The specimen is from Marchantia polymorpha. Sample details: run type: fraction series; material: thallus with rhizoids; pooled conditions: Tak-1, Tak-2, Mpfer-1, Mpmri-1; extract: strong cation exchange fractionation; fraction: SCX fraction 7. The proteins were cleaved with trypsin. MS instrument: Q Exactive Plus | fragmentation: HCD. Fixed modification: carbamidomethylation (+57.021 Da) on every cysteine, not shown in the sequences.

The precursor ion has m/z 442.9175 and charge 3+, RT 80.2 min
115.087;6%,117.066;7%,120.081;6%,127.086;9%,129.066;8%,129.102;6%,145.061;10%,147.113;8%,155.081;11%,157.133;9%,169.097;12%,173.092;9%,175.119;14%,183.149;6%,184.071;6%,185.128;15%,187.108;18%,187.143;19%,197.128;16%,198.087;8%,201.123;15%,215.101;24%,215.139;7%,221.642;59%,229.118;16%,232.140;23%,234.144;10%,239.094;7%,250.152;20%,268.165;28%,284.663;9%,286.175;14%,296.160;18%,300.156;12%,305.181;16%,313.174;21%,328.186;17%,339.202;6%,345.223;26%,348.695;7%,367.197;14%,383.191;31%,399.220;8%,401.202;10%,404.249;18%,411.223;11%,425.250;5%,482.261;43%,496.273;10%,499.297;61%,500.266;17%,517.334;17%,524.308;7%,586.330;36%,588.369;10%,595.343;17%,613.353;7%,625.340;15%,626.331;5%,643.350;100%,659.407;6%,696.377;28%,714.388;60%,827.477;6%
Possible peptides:
1. VDLATIAGSGPLGR (confident, 99%)
Calculated mass: 1325.7303 Da
Intensity explained: 78%
Backbone bonds with an ion: 12 of 13
Neutral mass: 1325.731 Da
Fragment assignments: y7 (643.35), y5 (499.30), y8 (714.39), y4^2+ (221.64), b5-18 (482.26), y6 (586.33), int GPL (268.17), y8-18 (696.38), y3 (345.22), b2 (215.10), y2 (232.14), y7-18^2+ (313.17), y5^2+ (250.15), int TI-28 (187.14), a2 (187.11), b6-18 (595.34), b3 (328.19), b5 (500.27), int DL (229.12), int TI-18 (197.13), int DL-28 (201.12), int LA (185.13), y7-18 (625.34), int LAT (286.18), y1 (175.12), int DLA (300.16), int GP (155.08), int GS (145.06), int DLAT (401.20), int AT (173.09), y6-18^2+ (284.66), int LA-28 (157.13), int GP-28 (127.09), int AG (129.07), b4 (399.22), b6 (613.35), y8-18^2+ (348.70), int TI (215.14), int GS-28 (117.07), y9 (827.48), y4-17 (425.25)